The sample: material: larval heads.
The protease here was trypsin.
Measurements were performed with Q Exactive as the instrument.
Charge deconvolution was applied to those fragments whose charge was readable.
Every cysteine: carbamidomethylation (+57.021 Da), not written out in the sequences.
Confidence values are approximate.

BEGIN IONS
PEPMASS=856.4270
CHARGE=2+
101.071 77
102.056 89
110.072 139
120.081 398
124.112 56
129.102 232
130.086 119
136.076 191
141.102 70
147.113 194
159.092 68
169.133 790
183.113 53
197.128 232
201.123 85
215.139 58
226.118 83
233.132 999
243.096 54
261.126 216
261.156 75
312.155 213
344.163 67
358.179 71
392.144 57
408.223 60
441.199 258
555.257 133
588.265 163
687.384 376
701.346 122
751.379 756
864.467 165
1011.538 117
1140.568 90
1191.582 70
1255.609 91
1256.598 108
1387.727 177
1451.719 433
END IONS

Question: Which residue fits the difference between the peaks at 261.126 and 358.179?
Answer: That is a gap of 97.053, so it matches proline (P) (residue mass 97.053).

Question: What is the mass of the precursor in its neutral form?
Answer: 1710.839 Da, i.e. (m/z − 1.00728) × 2.

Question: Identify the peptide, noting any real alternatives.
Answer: M[+15.9949]LPVDEFLPVM[+15.9949]FNK - 0.90; M[+15.9949]LPVDEFLPVMYNK - 0.10
More than one sequence is compatible with the scan.

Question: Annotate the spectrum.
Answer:
y(1) +K 147.113
y(2) +N 261.156
y(3) +F 408.223
y(4) +M[+15.9949] 555.257
y(6) +PV 751.379
y(7) +L 864.467
y(8) +F 1011.538
y(9) +E 1140.568
y(10) +D 1255.609
b(2) +M[+15.9949]L 261.126
b(3) +P 358.179
y(1)-H2O 129.102
y(1)-NH3 130.086
y(6)-CH4SO 687.384
y(12)-CH4SO 1387.727
b(2)-CH4SO 197.128
a(2) 233.132
int(PVD) 312.155
int(PVM[+15.9949]) 344.163
int(DEF) 392.144
int(PVDE) 441.199
int(PVDEF) 588.265
int(PVDEFL) 701.346
E immonium 102.056
F immonium 120.081

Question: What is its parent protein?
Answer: procollagen galactosyltransferase (colgalt1a, X1WCE6), residues 514 to 527; it is shared, with other genes numbering 2.

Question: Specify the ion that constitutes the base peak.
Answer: That peak, m/z 233.132, is a(2): the first 2 residues (ML), charge 1+, minus CO.

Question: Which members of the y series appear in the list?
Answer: y1, y2, y3, y4, y6, y7, y8, y9 and y10.